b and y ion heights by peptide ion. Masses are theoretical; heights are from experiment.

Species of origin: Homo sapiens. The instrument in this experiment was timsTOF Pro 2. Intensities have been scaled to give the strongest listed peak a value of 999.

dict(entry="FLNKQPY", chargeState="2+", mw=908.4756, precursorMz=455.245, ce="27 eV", mzs=[261.16, 279.13, 375.20, 407.19, 503.30, 535.29, 631.36, 649.33, 728.41, 762.41], intensities=[484, 778, 53, 383, 390, 484, 999, 804, 165, 304], ann=["b2", "y2", "b3", "y3", "b4", "y4", "b5", "y5", "b6", "y6"])

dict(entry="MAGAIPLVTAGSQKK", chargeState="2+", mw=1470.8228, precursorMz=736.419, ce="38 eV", mzs=[260.11, 331.14, 444.23, 490.30, 541.28, 547.32, 719.40, 818.47, 931.56, 1028.61, 1141.69, 1269.75, 1340.79], intensities=[387, 280, 288, 221, 107, 155, 450, 291, 151, 999, 199, 177, 262], ann=["b3", "b4", "b5", "y4", "b6", "y5", "y7", "y8", "y9", "y10", "y11", "y13", "y14"])

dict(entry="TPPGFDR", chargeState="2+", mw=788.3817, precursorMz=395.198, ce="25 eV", mzs=[290.15, 437.21, 494.24, 591.29, 688.34], intensities=[116, 159, 321, 999, 200], ann=["y2", "y3", "y4", "y5", "y6"])

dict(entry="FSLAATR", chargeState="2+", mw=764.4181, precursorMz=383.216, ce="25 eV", mzs=[276.17, 347.20, 418.24, 419.23, 531.32, 591.31, 618.36], intensities=[165, 114, 488, 58, 769, 86, 999], ann=["y2", "y3", "y4", "b4", "y5", "b6", "y6"])

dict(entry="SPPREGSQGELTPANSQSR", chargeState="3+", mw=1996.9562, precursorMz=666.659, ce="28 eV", mzs=[380.19, 390.21, 513.24, 569.78, 580.29, 591.28, 620.30, 624.31, 662.32, 704.35, 759.37, 761.37, 804.88, 860.42, 896.42, 907.44, 1025.46, 1138.55, 1239.60], intensities=[705, 460, 754, 803, 999, 588, 480, 558, 646, 558, 999, 274, 803, 225, 108, 823, 441, 255, 401], ann=["y7++", "y3", "b10++", "b11++", "y11++", "y5", "b12++", "b6", "y6", "b14++", "y7", "b15++", "b16++", "y8", "b9", "y17++", "b10", "b11", "b12"])

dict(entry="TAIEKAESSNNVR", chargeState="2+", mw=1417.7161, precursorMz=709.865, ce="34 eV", mzs=[589.31, 614.35, 676.34, 743.39, 805.38, 830.43, 876.42, 1004.51, 1133.55, 1145.54], intensities=[450, 736, 439, 472, 461, 494, 999, 626, 571, 538], ann=["y5", "b6", "y6", "b7", "y7", "b8", "y8", "y9", "y10", "b11"])

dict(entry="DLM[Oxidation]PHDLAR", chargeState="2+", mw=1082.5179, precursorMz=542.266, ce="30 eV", mzs=[229.12, 359.24, 376.15, 474.27, 610.27, 611.33, 708.38, 725.29, 838.38, 855.41, 909.41], intensities=[78, 142, 76, 45, 88, 142, 999, 47, 36, 184, 29], ann=["b2", "y3", "b3", "y4", "b5", "y5", "y6", "b6", "b7", "y7", "b8"])

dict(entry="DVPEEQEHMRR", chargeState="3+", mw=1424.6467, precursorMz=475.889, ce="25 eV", mzs=[300.16, 493.24, 557.76, 599.32, 606.28, 728.36, 856.42], intensities=[74, 104, 138, 43, 999, 58, 37], ann=["y4++", "y7++", "y8++", "y4", "y9++", "y5", "y6"])

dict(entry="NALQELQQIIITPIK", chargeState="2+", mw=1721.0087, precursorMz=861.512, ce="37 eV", mzs=[299.17, 357.25, 427.23, 458.30, 556.27, 571.38, 669.36, 684.47, 797.42, 797.55, 925.47, 925.61, 1038.56, 1053.67, 1151.64, 1166.75, 1264.73, 1295.79, 1365.77, 1423.85], intensities=[999, 344, 144, 522, 522, 672, 390, 632, 448, 304, 270, 368, 247, 121, 195, 304, 172, 500, 155, 379], ann=["b3", "y3", "b4", "y4", "b5", "y5", "b6", "y6", "b7", "y7", "b8", "y8", "b9", "y9", "b10", "y10", "b11", "y11", "b12", "y12"])

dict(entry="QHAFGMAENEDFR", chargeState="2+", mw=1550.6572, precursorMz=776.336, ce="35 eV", mzs=[266.12, 322.19, 337.16, 484.23, 672.29, 680.30, 743.33, 809.34, 880.38, 1011.42, 1068.44, 1115.46, 1215.51, 1230.48, 1286.55], intensities=[844, 587, 999, 340, 494, 288, 103, 484, 453, 258, 556, 309, 474, 113, 350], ann=["b2", "y2", "b3", "b4", "b6", "y5", "b7", "y6", "y7", "y8", "y9", "b10", "y10", "b11", "y11"])